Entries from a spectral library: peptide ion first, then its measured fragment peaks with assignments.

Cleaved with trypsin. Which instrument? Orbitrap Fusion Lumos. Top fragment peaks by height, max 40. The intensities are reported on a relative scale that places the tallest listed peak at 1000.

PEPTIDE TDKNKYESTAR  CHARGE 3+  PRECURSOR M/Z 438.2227
129.1023: 514, 136.0622: 159, 136.0759: 522 <imm Y>, 171.0767: 299, 175.1192: 722 <y1>,
178.3204: 309, 189.0875: 161 <a2>, 209.0918: 155, 217.0824: 137 <b2>, 226.1192: 243,
229.1298: 119 <y2-NH3>, 243.1458: 138 <KN internal>, 246.1551: 111 <y2>, 247.1306: 189, 255.1457: 321,
258.0995: 186, 272.1725: 1000, 275.1262: 377, 347.2047: 201 <y3>, 361.6973: 129,
369.1504: 122, 371.2419: 398 <KNK internal>, 394.1748: 238, 434.2375: 796 <y4>, 484.3263: 126,
484.7456: 113 <y8++>, 540.2765: 128 <y9-NH3++>, 541.3472: 180, 545.2718: 119 <y5-H2O>, 548.7909: 216 <y9++>,
563.2808: 864 <y5>, 597.7998: 107, 625.2628: 167, 628.3789: 130, 679.3896: 164,
715.4147: 121, 726.3447: 576 <y6>, 834.4610: 116, 854.4404: 167 <y7>, 968.4808: 211 <y8>
Reliability: secure, 99%

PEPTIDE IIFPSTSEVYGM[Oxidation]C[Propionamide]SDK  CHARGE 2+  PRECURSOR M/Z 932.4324
120.0809: 309 <imm F>, 178.3104: 165, 178.3318: 145, 185.0922: 148 <PS internal>, 192.0691: 329,
199.1809: 937 <a2>, 217.1341: 127 <FP-CO internal>, 224.0410: 204, 227.1759: 1000 <b2>, 245.1296: 109 <FP internal>,
268.1299: 203, 484.2075: 97, 502.2175: 151 <PSTSE internal>, 523.2202: 155 <y4>, 601.2840: 155 <PSTSEV internal>,
663.2800: 260 <y6-CH4SO>, 713.8119: 117 <y13-CH4SO++>, 714.3221: 105, 727.2770: 403 <y6>, 745.8143: 322 <y13++>,
819.3459: 154 <y14++>, 826.3428: 317 <y7-CH4SO>, 890.3386: 469 <y7>, 925.4122: 111 <y8-CH4SO>, 989.4109: 250 <y8>,
1054.4512: 113 <y9-CH4SO>, 1116.0671: 89, 1118.4572: 135 <y9>, 1141.4832: 174 <y10-CH4SO>, 1173.1033: 90,
1205.4774: 240 <y10>, 1242.5321: 155 <y11-CH4SO>, 1275.1362: 120, 1306.5314: 187 <y11>, 1329.5608: 167 <y12-CH4SO>,
1393.5610: 255 <y12>, 1426.6172: 441 <y13-CH4SO>, 1490.6104: 474 <y13>, 1573.6697: 80, 1637.6864: 103 <y14>
Reliability: secure, 99%